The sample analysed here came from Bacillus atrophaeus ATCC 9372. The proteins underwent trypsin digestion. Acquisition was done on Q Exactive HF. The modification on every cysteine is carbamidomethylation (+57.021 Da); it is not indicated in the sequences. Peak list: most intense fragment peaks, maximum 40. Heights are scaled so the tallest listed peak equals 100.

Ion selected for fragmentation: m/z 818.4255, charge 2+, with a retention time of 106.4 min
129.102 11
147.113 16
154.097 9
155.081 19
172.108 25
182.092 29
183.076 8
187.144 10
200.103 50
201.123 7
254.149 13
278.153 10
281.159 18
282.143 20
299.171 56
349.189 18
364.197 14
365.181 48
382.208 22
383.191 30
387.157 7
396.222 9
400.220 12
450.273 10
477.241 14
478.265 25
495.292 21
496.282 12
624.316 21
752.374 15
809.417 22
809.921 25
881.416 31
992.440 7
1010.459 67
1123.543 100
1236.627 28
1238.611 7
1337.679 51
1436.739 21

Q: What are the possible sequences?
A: QAVTIIEEQFQAMK, probability 99%

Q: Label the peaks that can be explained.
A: 1123.54: y9, 1010.46: y8, 299.17: b3, 1337.68: y11, 200.10: b2, 881.42: y7, 383.19: b4-NH3, 182.09: b2-H2O, 1236.63: y10, 172.11: a2, 809.92: precursor-H2O²⁺ M+1, 382.21: b4-H2O, 809.42: precursor-H2O²⁺, 495.29: b5-H2O, 624.32: y5, 1436.74: y12, 282.14: b3-NH3, 281.16: b3-H2O, 349.19: y3, 147.11: y1, 752.37: y6, 400.22: b4, 129.10: y1-H2O, 278.15: y2, 183.08: b2-NH3, 992.44: y8-H2O, 201.12: int. VT

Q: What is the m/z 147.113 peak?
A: The signal at m/z 147.113 corresponds to y1, namely the last residue (K), charge 1+.